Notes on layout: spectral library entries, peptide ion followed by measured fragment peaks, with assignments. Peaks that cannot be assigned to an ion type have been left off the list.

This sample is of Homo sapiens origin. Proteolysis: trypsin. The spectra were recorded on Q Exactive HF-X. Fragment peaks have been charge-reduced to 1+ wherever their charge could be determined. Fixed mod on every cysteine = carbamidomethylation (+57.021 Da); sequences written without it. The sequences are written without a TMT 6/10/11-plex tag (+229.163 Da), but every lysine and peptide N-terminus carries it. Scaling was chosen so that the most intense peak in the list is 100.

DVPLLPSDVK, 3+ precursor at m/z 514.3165
157.098	17	internal-PS-28
185.093	11	internal-PS
230.171	56	intact tag
282.109	8	internal-PSD-18
300.120	17	internal-PSD
345.198	53	b1
376.277	67	y1
416.272	26	a2
444.267	100	b2
475.345	54	y2
541.319	49	b3
590.373	30	y3
626.409	36	a4
654.404	89	b4
659.395	6	y4-18
677.405	51	y4
739.494	8	a5
767.489	13	b5
774.458	42	y5
Chance of being right: 0.99

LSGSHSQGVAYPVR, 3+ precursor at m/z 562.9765
110.072	100	H immonium
136.076	6	Y immonium
175.120	52	y1
230.171	60	intact tag
354.215	23	y3-17
356.204	15	b5^2
371.242	6	y3
399.718	5	b6^2
463.749	6	b7^2
487.308	11	b3
492.260	19	b8^2
546.348	14	a4
556.331	15	b4-18
574.341	37	b4
605.341	13	y5
704.410	6	y6
761.433	25	y7
889.492	6	y8
976.526	9	y9
Chance of being right: 0.99

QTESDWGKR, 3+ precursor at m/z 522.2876
102.055	4	E immonium
112.087	6	R-17 immonium
159.092	17	W immonium
175.119	17	y1
230.171	100	intact tag
330.235	6	a1
358.230	12	b1
388.243	37	y4^2
459.277	4	b2
572.372	7	y3-17
588.321	6	b3
790.380	24	b5
Chance of being right: 0.98